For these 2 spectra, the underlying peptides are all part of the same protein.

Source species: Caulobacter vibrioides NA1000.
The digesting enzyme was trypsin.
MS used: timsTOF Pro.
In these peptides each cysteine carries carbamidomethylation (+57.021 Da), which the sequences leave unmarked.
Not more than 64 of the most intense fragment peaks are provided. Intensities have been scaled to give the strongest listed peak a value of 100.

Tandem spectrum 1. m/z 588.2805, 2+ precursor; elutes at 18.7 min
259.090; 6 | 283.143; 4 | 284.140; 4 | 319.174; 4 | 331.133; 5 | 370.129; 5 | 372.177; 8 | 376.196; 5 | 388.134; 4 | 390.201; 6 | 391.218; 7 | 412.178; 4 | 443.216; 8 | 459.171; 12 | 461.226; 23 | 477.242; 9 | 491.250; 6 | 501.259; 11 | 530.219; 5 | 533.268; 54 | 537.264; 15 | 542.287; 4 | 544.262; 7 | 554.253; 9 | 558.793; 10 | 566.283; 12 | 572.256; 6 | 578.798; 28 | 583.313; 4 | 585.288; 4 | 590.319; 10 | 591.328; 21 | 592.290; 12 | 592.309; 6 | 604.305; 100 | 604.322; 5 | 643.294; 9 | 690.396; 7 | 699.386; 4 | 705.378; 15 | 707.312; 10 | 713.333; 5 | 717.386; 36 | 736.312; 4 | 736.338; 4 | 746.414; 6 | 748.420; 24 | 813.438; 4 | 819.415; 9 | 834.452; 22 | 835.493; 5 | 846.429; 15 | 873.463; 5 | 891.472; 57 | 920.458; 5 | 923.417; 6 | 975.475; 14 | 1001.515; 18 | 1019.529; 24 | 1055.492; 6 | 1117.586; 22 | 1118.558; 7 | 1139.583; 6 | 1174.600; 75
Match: AEEELAASEAR
How sure: secure
Next best: none in contention
Matched peaks: 604.31 y6, 533.27 y5, 717.39 y7, 846.43 y8, 975.48 y9, 459.17 b4, 643.29 b6, 372.18 int(EEL), 443.22 int(EELA), 544.26 a5, 572.26 b5, 388.13 int(EEE)

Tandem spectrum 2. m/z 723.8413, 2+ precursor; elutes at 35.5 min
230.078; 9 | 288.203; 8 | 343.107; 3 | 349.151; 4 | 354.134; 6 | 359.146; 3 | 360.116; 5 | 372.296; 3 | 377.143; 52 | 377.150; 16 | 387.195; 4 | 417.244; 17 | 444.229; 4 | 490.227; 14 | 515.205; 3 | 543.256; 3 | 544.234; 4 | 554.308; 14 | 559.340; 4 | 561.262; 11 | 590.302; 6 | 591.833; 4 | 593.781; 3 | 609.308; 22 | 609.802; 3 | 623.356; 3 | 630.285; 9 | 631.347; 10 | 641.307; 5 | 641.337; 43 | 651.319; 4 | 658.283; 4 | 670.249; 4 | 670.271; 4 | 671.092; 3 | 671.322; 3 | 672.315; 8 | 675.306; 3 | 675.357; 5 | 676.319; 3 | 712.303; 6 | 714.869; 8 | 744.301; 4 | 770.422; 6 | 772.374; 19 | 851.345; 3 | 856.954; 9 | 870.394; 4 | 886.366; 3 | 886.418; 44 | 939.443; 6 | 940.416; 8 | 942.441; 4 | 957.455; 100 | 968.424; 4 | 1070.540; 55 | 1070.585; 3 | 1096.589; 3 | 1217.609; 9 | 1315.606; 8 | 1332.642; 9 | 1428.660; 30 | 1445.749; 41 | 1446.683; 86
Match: NDFLANMSHEIR
How sure: secure
Next best: none in contention
Matched peaks: 957.46 y8, 1446.68 p, 1070.54 y9, 377.14 b3, 886.42 y7, 641.34 y5, 609.31 y10(2+), 772.37 y6, 417.24 y3, 490.23 b4, 554.31 y4, 561.26 b5, 1217.61 y10, 230.08 b2, 1332.64 y11, 288.20 y2, 940.42 y8-NH3, 1315.61 y11-NH3, 939.44 y8-H2O, 360.12 b3-NH3, 658.28 b6-NH3, 544.23 b5-NH3, 349.15 a3, 675.31 b6, 543.26 b5-H2O

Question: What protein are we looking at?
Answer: Sensory/regulatory protein RpfC (CCNA_02752, A0A0H3CD08).

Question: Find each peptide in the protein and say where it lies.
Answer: AEEELAASEAR (169-179), NDFLANMSHEIR (322-333).

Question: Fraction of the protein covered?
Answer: 23/690 residues (3%).